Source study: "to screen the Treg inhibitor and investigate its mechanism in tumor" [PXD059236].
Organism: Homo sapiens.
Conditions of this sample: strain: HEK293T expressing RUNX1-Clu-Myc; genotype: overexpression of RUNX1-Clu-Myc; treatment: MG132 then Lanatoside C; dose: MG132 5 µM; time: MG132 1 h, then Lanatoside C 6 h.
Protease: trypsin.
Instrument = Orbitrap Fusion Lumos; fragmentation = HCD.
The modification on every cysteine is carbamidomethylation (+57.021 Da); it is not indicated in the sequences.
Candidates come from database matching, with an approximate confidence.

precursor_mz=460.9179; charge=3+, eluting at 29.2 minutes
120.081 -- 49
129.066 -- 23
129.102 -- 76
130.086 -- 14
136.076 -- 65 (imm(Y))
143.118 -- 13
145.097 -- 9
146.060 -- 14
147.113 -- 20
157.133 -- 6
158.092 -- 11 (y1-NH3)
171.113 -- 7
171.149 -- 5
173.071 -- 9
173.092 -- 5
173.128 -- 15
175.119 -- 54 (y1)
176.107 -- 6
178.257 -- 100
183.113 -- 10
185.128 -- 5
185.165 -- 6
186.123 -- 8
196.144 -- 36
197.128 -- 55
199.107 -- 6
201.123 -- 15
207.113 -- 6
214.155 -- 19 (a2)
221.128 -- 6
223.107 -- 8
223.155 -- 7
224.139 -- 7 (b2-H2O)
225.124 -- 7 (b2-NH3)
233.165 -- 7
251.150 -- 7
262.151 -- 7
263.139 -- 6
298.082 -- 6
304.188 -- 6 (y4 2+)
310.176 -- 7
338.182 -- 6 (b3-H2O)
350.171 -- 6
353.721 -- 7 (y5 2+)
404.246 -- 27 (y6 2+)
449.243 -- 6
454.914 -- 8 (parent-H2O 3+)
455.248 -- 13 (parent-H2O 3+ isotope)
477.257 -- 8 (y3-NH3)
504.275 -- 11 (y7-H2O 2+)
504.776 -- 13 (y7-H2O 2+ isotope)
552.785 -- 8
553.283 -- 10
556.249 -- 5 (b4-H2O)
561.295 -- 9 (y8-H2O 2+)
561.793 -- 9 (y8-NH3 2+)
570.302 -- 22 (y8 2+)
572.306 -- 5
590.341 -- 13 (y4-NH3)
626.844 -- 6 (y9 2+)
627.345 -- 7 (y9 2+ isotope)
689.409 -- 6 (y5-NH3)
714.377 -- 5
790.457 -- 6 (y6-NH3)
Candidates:
1. QINW(diox)TVLYRR	0.90
PTMs: dioxidation on W4; Chemical formula: C62H97N19O17; Share of listed intensity explained: 36%; Cleavages seen: 6 of 9; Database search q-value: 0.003; Protein match: Large ribosomal subunit protein eL24 (RPL24, P83731); Protein positions: 48-57; Order taken from the database: N3-W4, L7-R9